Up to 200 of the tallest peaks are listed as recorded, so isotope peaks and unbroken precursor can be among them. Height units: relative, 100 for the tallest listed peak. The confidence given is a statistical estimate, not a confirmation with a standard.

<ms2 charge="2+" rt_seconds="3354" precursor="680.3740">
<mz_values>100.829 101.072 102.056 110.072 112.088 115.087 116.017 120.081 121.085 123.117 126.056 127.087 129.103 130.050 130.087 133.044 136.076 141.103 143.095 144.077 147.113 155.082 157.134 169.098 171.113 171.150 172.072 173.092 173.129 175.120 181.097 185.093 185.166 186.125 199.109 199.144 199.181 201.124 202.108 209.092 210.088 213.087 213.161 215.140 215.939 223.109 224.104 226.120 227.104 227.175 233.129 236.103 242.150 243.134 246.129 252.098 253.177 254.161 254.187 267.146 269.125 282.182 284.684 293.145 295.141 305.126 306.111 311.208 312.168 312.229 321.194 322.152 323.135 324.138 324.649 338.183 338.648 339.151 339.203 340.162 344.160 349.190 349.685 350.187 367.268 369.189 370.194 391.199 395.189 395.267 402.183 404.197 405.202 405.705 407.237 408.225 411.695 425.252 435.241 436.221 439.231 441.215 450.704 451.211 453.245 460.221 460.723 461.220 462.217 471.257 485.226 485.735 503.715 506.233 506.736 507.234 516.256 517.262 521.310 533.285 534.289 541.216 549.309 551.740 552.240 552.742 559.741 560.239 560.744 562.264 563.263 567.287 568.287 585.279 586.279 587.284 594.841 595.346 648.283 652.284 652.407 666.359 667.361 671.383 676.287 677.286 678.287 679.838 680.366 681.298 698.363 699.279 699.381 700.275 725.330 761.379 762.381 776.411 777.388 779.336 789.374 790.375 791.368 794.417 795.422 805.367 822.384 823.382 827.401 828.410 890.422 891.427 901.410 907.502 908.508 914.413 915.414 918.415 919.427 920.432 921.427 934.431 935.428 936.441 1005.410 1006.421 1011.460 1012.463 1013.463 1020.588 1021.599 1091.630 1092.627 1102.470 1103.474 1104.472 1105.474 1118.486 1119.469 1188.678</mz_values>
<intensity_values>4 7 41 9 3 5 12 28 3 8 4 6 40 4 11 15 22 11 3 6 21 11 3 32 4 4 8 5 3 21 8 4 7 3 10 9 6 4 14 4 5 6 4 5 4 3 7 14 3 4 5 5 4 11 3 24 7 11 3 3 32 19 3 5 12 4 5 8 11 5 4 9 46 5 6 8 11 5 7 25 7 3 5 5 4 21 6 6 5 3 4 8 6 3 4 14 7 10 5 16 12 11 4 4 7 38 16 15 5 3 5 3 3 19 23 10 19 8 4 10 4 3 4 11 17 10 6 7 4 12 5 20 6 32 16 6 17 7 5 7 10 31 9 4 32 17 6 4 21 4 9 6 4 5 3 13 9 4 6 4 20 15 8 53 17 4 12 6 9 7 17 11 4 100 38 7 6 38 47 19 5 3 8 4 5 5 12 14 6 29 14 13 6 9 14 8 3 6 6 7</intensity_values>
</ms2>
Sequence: NGPAILQVQTYR
How sure: confident, 99%
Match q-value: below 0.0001
Source protein: Pyruvate dehydrogenase (PDH, D8LEK3)
Organism: Ectocarpus siliculosus
Peak identities:
101.07	immonium Q
112.09	immonium R-NH3
136.08	immonium Y
144.08	a(2)+
172.07	b(2)+
175.12	y(1)+
226.12	int GPA
252.10	b(3)-NH3+
269.13	b(3)+
282.18	int PAI
312.17	a(4)+
322.15	b(4)-H2O+
323.14	b(4)-NH3+
324.14	b(4)-NH3+ M+1
338.18	y(2)+
339.20	int GPAI
340.16	b(4)+
395.27	int PAIL
425.25	a(5)+
436.22	b(5)-NH3+
439.23	y(3)+
453.25	b(5)+
549.31	b(6)-NH3+
567.29	y(4)+
568.29	y(4)+ M+1
594.84	y(10)++
595.35	y(10)++ M+1
666.36	y(5)+
667.36	y(5)+ M+1
776.41	y(6)-H2O+
777.39	y(6)-NH3+
794.42	y(6)+
795.42	y(6)+ M+1
907.50	y(7)+
908.51	y(7)+ M+1
1020.59	y(8)+
1021.60	y(8)+ M+1
1091.63	y(9)+
1092.63	y(9)+ M+1
1188.68	y(10)+

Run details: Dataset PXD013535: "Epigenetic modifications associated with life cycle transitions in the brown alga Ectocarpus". Sample source (organism): Ectocarpus siliculosus. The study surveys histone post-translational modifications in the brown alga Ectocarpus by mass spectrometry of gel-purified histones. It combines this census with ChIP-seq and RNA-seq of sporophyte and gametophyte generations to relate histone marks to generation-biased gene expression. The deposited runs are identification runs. Sample conditions: strain: Ec32; material: histones from isolated nuclei; extract: acid-extracted histones, SDS-PAGE gel band, protease digest. The protease here was trypsin. Spectra from Q Exactive HF-X, fragmentation method HCD.